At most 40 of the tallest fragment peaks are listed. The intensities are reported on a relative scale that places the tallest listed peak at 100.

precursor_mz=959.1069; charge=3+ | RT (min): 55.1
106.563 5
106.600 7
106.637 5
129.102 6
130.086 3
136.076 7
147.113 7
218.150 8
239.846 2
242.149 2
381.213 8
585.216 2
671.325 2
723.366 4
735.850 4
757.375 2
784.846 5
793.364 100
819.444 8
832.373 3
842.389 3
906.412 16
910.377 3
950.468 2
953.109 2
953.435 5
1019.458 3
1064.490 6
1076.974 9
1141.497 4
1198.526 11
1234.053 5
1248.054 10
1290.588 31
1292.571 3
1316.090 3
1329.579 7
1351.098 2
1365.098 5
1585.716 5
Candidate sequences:
* RQREPTMQWQEDPEPEDENVYAK | firm, 99%
Modifications: none; Molecular formula: C122H183N35O44S; Bonds covered: 10 of 22; From protein: NADH dehydrogenase [ubiquinone] 1 beta subcomplex subunit 11, mitochondrial (Ndufb11, O09111); Protein's organism: Mus musculus; Observed mass: 2874.299 Da; Order taken from the database: R1-Q10, P13-E14, P15-E16, N19-V20
Marked peaks: 793.364: b12^2, 1290.588: y11, 906.412: b14^2, 1248.054: b20^2, 1076.974: b17^2, 218.150: y2, 381.213: y3, 136.076: Imm-Y, 147.113: y1, 1329.579: b21^2, 1064.490: y9, 129.102: y1-H2O, 1585.716: b12, 953.435: parent-NH3^3, 1365.098: b22^2, 784.846: b12-NH3^2, 735.850: b11^2, 1141.497: b18^2, 723.366: y6, 130.086: y1-NH3, 1019.458: b16^2, 671.325: b10^2, 1351.098: y22-H2O^2, 585.216: int(PEDEN)

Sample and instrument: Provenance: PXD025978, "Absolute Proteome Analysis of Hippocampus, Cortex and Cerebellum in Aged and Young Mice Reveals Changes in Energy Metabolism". The sample analysed here came from Mus musculus. Sample conditions: strain: C57BL/10J; extract: SDS lysate, MED FASP LysC and trypsin digest. Peptides were generated by digestion with trypsin. Instrument and fragmentation method: Q Exactive HF, HCD.